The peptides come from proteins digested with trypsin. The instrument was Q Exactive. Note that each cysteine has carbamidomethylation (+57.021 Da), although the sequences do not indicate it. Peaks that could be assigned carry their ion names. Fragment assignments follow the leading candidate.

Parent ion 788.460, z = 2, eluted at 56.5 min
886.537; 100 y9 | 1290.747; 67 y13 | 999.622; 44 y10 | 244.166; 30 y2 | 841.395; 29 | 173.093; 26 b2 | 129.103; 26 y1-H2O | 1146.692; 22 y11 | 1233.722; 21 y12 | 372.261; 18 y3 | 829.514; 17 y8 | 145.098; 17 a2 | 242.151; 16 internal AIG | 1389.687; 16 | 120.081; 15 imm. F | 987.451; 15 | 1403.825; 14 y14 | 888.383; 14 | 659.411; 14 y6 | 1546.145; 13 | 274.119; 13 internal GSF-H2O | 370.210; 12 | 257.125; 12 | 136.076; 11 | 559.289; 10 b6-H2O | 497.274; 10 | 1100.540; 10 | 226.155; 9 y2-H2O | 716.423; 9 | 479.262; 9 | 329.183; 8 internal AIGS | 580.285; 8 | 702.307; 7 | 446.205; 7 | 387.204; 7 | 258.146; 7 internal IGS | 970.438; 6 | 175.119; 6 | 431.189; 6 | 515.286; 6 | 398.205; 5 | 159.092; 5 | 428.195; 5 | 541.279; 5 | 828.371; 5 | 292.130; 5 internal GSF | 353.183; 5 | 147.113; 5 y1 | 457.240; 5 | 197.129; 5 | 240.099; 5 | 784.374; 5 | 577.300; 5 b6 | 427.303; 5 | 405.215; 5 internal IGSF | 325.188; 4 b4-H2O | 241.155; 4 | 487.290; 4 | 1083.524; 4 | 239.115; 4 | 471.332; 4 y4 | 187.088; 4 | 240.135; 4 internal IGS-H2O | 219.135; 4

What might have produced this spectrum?
TAIGSFLGGLSTVKPK
Probability correct: 99%
Probable second peptide in the scan: NTNDKEWVLQQLS (2+, m/z 787.90): y2 at 219.135 | b6 at 702.307 | b7 at 888.383 | b8 at 987.451 | b9 at 1100.540